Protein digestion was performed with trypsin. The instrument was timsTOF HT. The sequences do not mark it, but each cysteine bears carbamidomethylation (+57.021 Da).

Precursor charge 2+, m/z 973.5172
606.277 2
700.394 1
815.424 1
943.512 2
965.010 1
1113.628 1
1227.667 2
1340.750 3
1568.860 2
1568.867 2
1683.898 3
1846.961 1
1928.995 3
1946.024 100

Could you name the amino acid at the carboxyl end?
It is lysine (K).

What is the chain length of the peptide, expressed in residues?
Residues: 18.

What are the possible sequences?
{"VYN(+0.98)LDINGLKN(+0.98)ALSNAPK": 0.90, "VYN(+0.98)LDINGLKNALSN(+0.98)APK": 0.05}
The peaks do not settle the modification site.

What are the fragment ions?
y7	700.394
y8	815.424
y9	943.512
y11	1113.628
y12	1227.667
y13	1340.750
y15	1568.867
y16	1683.898
y17	1846.961
b5	606.277
precursor-NH3²⁺	965.010
precursor	1946.024

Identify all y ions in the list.
y7, y8, y9, y11, y12, y13, y15, y16 and y17.